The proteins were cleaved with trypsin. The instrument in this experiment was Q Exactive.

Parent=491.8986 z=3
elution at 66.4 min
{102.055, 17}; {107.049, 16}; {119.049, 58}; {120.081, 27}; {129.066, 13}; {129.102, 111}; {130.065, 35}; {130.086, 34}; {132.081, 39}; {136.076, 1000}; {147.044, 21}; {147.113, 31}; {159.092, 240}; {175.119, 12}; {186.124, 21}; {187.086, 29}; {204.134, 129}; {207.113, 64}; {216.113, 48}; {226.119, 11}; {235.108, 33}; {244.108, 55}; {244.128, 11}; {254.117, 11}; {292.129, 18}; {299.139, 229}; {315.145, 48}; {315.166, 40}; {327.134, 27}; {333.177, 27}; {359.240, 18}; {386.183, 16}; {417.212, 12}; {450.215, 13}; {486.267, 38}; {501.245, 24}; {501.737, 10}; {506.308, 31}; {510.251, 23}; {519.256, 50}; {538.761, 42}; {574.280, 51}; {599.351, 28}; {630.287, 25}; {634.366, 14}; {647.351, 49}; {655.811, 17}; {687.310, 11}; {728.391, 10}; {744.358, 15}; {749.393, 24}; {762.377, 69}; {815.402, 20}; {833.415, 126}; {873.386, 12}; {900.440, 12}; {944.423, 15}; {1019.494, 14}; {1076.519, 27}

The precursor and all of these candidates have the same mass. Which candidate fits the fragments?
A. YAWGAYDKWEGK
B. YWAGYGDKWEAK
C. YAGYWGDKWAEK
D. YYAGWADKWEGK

Option D: YYAGWADKWEGK. b and y ions that find a matching peak: 8 for A, 4 for B, 8 for C and 15 for D.

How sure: 99%
Marked peaks:
imm. Y	136.076
imm. W	159.092
a2	299.139
y2	204.134
y7	833.415
y1-H2O	129.102
y6	762.377
int YA-CO	207.113
int GW	244.108
y10++	574.280
y4	519.256
y5	647.351
int AGW	315.145
int GW-CO	216.113
y9++	538.761
y3-H2O	315.166
y1-NH3	130.086
int YA	235.108
y1	147.113
y9	1076.519
y3	333.177
b2	327.134
y4-H2O	501.245
y8++	510.251
y2-H2O	186.124
y7-H2O	815.402
int YAG	292.129
y11++	655.811
imm. E	102.055
int AGWA	386.183
y8	1019.494
int AG	129.066
y7++	417.212
int DK	244.128
y8-NH3++	501.737